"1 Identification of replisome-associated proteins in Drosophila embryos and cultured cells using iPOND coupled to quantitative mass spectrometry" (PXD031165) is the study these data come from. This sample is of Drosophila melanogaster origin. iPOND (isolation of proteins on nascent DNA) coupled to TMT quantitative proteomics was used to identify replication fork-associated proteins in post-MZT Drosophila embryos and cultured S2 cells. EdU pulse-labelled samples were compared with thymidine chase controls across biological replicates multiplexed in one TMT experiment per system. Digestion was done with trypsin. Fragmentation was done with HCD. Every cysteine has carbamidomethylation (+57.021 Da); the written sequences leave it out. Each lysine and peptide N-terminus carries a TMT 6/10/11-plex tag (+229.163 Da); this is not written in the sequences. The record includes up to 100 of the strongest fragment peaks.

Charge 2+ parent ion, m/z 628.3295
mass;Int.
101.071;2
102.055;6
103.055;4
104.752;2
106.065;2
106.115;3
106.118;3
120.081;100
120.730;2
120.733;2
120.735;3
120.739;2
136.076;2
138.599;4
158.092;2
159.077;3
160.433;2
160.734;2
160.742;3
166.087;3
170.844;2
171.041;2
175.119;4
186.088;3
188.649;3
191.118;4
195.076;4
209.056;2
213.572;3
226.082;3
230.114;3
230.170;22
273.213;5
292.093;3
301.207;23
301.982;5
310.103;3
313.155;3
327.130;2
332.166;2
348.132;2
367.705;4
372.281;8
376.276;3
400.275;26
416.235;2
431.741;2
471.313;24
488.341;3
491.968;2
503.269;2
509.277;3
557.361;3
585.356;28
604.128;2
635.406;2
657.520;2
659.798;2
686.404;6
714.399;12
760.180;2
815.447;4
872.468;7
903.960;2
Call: AVANETGAFF, 99%
PTMs: only the fixed ones | Mass error: -0.2 ppm | Peptide ends: one end was not made by the enzyme | Residues the ladder does not order: none
Peak assignments:
imm. E	102.06
imm. F	120.08
internal AN-CO	158.09
internal TG	159.08
y1	166.09
internal AN	186.09
internal TGA	230.11
cleaved tag	230.17
a1	273.21
b1	301.21
y2	313.16
a2	372.28
b2	400.28
b3	471.31
a4	557.36
b4	585.36
a5	686.40
b5	714.40
b6	815.45
b7	872.47